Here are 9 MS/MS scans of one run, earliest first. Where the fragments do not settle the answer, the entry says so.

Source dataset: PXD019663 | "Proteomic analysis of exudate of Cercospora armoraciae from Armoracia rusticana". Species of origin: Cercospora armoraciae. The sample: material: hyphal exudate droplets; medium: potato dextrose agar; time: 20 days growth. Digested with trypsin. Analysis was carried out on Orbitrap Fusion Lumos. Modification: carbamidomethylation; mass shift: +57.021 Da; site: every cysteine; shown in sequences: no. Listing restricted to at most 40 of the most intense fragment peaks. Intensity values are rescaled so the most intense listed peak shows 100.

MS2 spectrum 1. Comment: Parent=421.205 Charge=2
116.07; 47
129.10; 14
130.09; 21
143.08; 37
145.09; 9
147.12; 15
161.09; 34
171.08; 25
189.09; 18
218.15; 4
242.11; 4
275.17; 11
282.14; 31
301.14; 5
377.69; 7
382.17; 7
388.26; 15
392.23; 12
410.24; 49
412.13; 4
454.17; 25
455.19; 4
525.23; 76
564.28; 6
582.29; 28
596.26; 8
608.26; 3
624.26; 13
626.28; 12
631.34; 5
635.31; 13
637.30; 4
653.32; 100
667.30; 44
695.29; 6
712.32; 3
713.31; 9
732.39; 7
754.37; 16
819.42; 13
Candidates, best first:
  STAGDLGAK + a sodium ion in place of a proton (+21.982 Da) (site open), highly likely, 90%
Peak identities:
218.15 y2
275.17 y3
388.26 y4
582.29 y6
653.32 y7
754.37 y8
377.69 y8^2+
189.09 b2
624.26 b7
695.29 b8
129.10 y1-18
130.09 y1-17
564.28 y6-18
635.31 y7-18
171.08 b2-18
242.11 b3-18
161.09 a2
596.26 a7
667.30 a8

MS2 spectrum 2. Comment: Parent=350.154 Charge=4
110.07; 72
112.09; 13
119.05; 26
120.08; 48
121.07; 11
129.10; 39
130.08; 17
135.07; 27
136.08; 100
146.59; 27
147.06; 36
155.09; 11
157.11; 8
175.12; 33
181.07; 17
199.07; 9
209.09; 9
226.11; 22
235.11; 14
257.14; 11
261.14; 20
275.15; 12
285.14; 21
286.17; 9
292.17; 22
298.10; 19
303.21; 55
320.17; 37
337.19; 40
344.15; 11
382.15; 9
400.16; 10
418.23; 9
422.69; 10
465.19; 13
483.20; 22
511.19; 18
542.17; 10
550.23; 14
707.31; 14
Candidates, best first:
  RYQ[Deamidated]DFHCENK, less likely, 30%
Peak identities:
550.23 y4
344.15 y5^2+
320.17 b2
130.08 y1-17
292.17 a2
400.16 DFH internal
110.07 imm(H)
112.09 imm(R-17)
120.08 imm(F)
136.08 imm(Y)

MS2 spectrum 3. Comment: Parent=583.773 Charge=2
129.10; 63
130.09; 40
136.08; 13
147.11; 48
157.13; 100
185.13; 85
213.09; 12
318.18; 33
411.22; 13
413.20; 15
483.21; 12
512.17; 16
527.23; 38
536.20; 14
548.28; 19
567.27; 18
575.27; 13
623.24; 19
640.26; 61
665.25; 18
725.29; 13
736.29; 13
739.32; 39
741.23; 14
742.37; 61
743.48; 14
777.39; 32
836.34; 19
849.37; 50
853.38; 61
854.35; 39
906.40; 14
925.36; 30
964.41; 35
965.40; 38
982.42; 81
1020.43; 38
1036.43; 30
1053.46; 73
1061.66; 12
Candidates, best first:
  LAENVANDGNK + a sodium ion in place of a proton (+21.982 Da) (site open), highly likely, 90%
Peak identities:
147.11 y1
318.18 y3
640.26 y6
739.32 y7
853.38 y8
982.42 y9
1053.46 y10
527.23 y10^2+
185.13 b2
849.37 b8
906.40 b9
1020.43 b10
129.10 y1-18
130.09 y1-17
623.24 y6-17
836.34 y8-17
964.41 y9-18
965.40 y9-17
483.21 y9-17^2+
1036.43 y10-17
157.13 a2
575.27 precursor-17^2+

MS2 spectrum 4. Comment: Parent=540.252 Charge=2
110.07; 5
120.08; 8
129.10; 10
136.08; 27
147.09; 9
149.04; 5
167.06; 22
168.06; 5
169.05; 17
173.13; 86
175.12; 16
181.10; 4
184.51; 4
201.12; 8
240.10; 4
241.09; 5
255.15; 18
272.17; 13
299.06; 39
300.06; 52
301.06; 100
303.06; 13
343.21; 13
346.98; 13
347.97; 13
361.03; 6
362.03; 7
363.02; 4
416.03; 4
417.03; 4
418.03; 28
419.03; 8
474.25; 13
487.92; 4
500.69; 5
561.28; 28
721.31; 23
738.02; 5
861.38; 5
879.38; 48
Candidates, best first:
  SLGTCSMAPR, almost certain, 99%
Theoretical neutral mass: 1078.4900 Da
Cleavages seen: 7 of 9
Cleavage: one end was not made by the enzyme
Order not shown by the fragments: S1-L2, G3-T4
Peak identities:
175.12 y1
272.17 y2
343.21 y3
474.25 y4
561.28 y5
721.31 y6
879.38 y8
201.12 b2
255.15 y2-17
861.38 y8-18
173.13 a2

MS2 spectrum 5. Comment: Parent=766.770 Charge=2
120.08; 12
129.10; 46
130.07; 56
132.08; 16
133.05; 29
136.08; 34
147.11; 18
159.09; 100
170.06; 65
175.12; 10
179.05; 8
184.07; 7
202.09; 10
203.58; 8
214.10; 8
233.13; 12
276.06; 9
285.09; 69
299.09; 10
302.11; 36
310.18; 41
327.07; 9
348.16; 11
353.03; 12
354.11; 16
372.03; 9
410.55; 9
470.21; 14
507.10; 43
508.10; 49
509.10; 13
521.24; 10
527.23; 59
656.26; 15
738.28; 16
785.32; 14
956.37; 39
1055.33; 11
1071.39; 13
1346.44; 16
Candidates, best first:
  WDCDGNQ[Deamidated]EGCYK, more likely than not, 75%
  WDCDGN[Deamidated]QEGCYK, less likely, 15%
These differ only in where the modification sits.
Peak identities for the first candidate:
147.11 y1
310.18 y2
470.21 y3
527.23 y4
656.26 y5
785.32 y6
956.37 y8
1071.39 y9
1346.44 y11
302.11 b2
129.10 y1-18
276.06 DC internal
136.08 imm(Y)
159.09 imm(W)

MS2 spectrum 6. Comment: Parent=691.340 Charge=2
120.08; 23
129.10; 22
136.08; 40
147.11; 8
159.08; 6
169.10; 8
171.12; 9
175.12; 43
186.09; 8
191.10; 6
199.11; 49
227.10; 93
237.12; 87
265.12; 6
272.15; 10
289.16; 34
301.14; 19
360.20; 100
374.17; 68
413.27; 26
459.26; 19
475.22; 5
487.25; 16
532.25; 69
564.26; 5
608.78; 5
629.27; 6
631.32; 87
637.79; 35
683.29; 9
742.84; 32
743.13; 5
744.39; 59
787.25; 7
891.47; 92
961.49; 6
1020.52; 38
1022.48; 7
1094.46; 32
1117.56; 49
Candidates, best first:
  TYPEFIVGDGQR, almost certain, 99%
Theoretical neutral mass: 1380.6674 Da
Cleavages seen: 9 of 11
Cleavage: one end was not made by the enzyme
Order not shown by the fragments: T1-Y2, G10-Q11
Peak identities:
175.12 y1
360.20 y3
475.22 y4
532.25 y5
631.32 y6
744.39 y7
891.47 y8
1020.52 y9
1117.56 y10
265.12 b2
1022.48 b9
237.12 a2
186.09 GQ internal
199.11 PE-28 internal
227.10 PE internal
374.17 PEF internal
487.25 PEFI internal
120.08 imm(F)
136.08 imm(Y)

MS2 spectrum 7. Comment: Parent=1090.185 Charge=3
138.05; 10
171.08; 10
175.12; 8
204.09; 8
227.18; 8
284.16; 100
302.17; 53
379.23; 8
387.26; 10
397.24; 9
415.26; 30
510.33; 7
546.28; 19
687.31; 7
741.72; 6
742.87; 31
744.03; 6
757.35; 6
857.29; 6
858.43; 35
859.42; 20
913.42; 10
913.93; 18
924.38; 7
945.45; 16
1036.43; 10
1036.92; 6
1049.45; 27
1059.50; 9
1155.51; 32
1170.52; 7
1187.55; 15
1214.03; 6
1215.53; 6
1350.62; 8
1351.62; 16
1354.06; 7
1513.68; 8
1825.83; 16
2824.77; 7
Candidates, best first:
  STLLLSNQTPN[Deamidated]GTNPSQYYQNSPTNHYAR with an M+1 precursor, more likely than not, 70%
  STLLLSNQTPNGTN[Deamidated]PSQYYQNSPTNHYAR with an M+1 precursor, less likely, 15%
Peak identities for the first candidate:
175.12 y1
546.28 y4
858.43 y7
945.45 y8
1059.50 y9
1187.55 y10
1350.62 y11
1513.68 y12
757.35 y12^2+
1825.83 y15
913.42 y15^2+
1155.51 y20^2+
302.17 b3
415.26 b4
1170.52 y10-17
171.08 b2-18
284.16 b3-18
397.24 b4-18
510.33 b5-18
387.26 a4
227.18 LL internal
913.93 y15^2+ 13C
1351.62 y11 13C

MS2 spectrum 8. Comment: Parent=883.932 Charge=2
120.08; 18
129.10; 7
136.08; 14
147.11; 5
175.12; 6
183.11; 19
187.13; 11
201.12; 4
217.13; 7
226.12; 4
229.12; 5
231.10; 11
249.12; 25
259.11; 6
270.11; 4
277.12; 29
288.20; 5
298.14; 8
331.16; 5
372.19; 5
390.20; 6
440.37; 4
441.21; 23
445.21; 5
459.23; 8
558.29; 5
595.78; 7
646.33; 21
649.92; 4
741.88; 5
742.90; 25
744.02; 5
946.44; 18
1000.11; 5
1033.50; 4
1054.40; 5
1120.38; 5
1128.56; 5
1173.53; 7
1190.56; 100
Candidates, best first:
  EFLSVPFGQDTAGQNR with an M+1 precursor, highly likely, 90%
Theoretical neutral mass: 1764.8431 Da
Cleavages seen: 7 of 15
Order not shown by the fragments: E1-F2, S4-V5, P6-F7, Q9-D10, T11-N15
Peak identities:
175.12 y1
646.33 y6
445.21 y8^2+
946.44 y9
1190.56 y11
595.78 y11^2+
277.12 b2
390.20 b3
1173.53 y11-17
259.11 b2-18
372.19 b3-18
459.23 b4-18
558.29 b5-18
249.12 a2
183.11 LS-18 internal
201.12 LS internal
120.08 imm(F)

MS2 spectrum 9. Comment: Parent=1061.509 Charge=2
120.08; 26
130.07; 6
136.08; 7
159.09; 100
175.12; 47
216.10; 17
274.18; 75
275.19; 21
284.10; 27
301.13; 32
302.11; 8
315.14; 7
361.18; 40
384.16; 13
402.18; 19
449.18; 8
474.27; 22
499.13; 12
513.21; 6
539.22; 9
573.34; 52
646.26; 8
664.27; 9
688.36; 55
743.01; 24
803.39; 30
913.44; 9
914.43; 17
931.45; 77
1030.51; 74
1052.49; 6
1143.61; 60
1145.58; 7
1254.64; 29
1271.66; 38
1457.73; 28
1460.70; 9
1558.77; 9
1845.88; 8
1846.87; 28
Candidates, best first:
  FDWNTWQLVQDDVLGER with an M+1 precursor, almost certain, 99%
Theoretical neutral mass: 2119.9963 Da
Cleavages seen: 13 of 16
Order not shown by the fragments: F1-W3, G15-E16
Peak identities:
175.12 y1
361.18 y3
474.27 y4
573.34 y5
688.36 y6
803.39 y7
931.45 y8
1030.51 y9
1143.61 y10
1271.66 y11
1457.73 y12
1558.77 y13
449.18 b3
664.27 b5
913.44 y8-18
914.43 y8-17
1254.64 y11-17
646.26 b5-18
1052.49 precursor-17^2+
216.10 NT internal
301.13 WN internal
302.11 DW internal
315.14 WQ internal
384.16 WNT-18 internal
402.18 WNT internal
120.08 imm(F)
159.09 imm(W)